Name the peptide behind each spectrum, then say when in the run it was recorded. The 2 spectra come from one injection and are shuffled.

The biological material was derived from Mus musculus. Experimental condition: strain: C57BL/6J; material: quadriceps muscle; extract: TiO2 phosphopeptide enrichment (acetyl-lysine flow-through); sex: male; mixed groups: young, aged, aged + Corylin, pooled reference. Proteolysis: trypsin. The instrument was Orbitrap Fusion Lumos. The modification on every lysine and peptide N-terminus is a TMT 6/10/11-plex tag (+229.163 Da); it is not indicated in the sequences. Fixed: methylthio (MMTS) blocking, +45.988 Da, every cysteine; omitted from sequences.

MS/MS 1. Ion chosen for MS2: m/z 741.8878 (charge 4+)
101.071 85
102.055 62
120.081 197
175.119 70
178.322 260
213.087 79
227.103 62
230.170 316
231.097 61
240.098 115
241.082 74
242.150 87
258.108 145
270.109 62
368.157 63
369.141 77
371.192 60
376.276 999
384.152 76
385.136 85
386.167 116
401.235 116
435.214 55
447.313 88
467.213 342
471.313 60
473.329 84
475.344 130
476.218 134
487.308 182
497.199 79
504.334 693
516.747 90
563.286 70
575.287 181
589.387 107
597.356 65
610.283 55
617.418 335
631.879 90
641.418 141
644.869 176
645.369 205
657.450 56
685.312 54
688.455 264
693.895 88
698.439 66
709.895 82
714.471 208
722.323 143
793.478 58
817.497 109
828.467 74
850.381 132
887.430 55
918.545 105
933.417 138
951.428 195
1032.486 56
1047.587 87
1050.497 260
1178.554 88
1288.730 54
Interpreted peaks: imm Q 101.071, imm E 102.055, int. ET-H2O 213.087, cleaved tag 230.170, int. ET 231.097, int. QE-H2O 240.098, int. QI 242.150, int. QE 258.108, int. QQE-H2O 368.157, int. EQI 371.192, y1 376.276, int. QQE 386.167, int. M[Oxidation]QTV 476.218, y2-NH3 487.308, y2 504.334, b3 575.287, y3 617.418, y9²⁺ 644.869, y9²⁺ M+1 645.369, y4 688.455, b4 722.323, y5 817.497, b5 850.381, b6-CH4SO 887.430, y6 918.545, b6-H2O 933.417, b6 951.428, b7-H2O 1032.486, y7 1047.587, b7 1050.497, b8 1178.554, y9 1288.730
What it could be:
  SEEM[Oxidation]QTVQQEQILQETQ[Deamidated]ALQK (near certain)
tR = 60.1 min

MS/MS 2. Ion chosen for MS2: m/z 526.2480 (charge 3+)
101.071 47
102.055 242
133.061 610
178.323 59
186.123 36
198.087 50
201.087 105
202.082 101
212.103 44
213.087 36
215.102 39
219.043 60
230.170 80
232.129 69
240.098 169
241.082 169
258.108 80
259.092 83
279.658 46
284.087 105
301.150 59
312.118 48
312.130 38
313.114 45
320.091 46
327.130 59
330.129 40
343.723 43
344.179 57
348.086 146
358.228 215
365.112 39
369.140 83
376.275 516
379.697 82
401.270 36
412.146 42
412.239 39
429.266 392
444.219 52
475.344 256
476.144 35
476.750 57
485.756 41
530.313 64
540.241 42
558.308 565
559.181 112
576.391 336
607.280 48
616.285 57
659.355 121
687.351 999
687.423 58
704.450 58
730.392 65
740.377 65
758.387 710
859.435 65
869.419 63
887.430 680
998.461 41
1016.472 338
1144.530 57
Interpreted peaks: imm Q 101.071, imm E 102.055, y1 133.061, int. AE 201.087, int. SN 202.082, y2-NH3 215.102, cleaved tag 230.170, y2 232.129, int. EQ-H2O 240.098, int. EE-H2O 241.082, int. EQ 258.108, int. EE 259.092, int. SNV 301.150, int. AEE-H2O 312.118, int. AEE 330.129, b1 358.228, a2 401.270, b2-NH3 412.239, b2 429.266, a3 530.313, b3 558.308, a4 659.355, b4 687.351, a5 730.392, b5-H2O 740.377, b5 758.387, a6 859.435, b6-H2O 869.419, b6 887.430, b7-H2O 998.461, b7 1016.472, b8 1144.530
What it could be:
  QAEEAEEQSNVN (near certain)
tR = 18.2 min